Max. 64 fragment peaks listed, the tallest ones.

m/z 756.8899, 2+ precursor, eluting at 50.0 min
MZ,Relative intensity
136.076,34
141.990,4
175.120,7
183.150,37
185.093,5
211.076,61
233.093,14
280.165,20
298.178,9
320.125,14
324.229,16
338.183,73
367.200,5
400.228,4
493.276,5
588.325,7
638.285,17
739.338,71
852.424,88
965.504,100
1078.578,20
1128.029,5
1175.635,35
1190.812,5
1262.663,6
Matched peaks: {"175.120": "y1", "338.183": "y2", "638.285": "y5", "739.338": "y6", "852.424": "y7", "965.504": "y8", "1078.578": "y9", "1175.635": "y10", "588.325": "y10^2+", "1262.663": "y11", "233.093": "b2-H2O", "320.125": "b3-H2O", "185.093": "internal SP", "280.165": "internal SPI-H2O", "298.178": "internal SPI", "324.229": "internal PII", "136.076": "immonium Y"}
Leading candidate: YSSPIIITNADYR
P(correct): 0.99
Mods: none
Theoretical neutral mass: 1511.7620 Da
Mass error: +2.1 ppm
Matched intensity: 81%
Protein match: mannose-1-phosphate guanylyltransferase (BruAb1_0561, Q57EJ2)
Protein's organism: Brucella abortus
Order not shown by the fragments: Y1-S2, N9-D11

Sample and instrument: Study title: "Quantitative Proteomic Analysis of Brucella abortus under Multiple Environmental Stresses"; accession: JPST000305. This one is from Brucella abortus. Brucella abortus was exposed for 3 h to seven single stresses (serum, nutrient starvation, acid/heat/salt/osmotic, peroxide/nitric oxide, oxygen deficiency, iron limitation, polymyxin B) and a combined multi-stress, then compared with a control grown in tryptic soy broth. Label-free proteomics quantified the proteome changes, with two biological and two technical replicates per condition. Sample details: strain: 104-M; material: cells. Digestion of the proteins employed trypsin. Which instrument? Q Exactive.